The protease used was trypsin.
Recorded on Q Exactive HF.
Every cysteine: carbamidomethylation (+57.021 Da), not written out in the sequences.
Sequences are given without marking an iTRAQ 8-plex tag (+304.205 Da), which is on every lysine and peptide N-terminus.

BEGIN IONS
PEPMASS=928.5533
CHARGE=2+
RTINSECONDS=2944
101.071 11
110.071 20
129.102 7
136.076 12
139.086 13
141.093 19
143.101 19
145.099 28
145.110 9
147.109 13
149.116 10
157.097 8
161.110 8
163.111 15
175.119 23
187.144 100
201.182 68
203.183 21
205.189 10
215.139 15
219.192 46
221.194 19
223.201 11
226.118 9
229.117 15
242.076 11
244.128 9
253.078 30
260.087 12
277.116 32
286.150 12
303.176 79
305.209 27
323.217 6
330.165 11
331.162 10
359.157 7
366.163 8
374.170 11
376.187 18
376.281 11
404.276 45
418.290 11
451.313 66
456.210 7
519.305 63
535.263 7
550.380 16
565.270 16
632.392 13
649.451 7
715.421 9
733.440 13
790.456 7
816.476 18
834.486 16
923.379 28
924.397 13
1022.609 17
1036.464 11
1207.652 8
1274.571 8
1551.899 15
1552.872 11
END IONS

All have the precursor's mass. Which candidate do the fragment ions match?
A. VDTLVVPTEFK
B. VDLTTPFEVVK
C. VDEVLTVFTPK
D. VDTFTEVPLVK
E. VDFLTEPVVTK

The answer is VDLTTPFEVVK, option B.

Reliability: 99%
Explained peaks:
- y1, 451.313
- y2, 550.380
- y3, 649.451
- y6, 1022.609
- b1, 404.276
- b2, 519.305
- b3, 632.392
- b4, 733.440
- b5, 834.486
- b8, 1207.652
- b4-H2O, 715.421
- b5-H2O, 816.476
- a1, 376.281
- internal DLT, 330.165
- internal PFE, 374.170
- internal FEV, 376.187
- intact tag, 305.209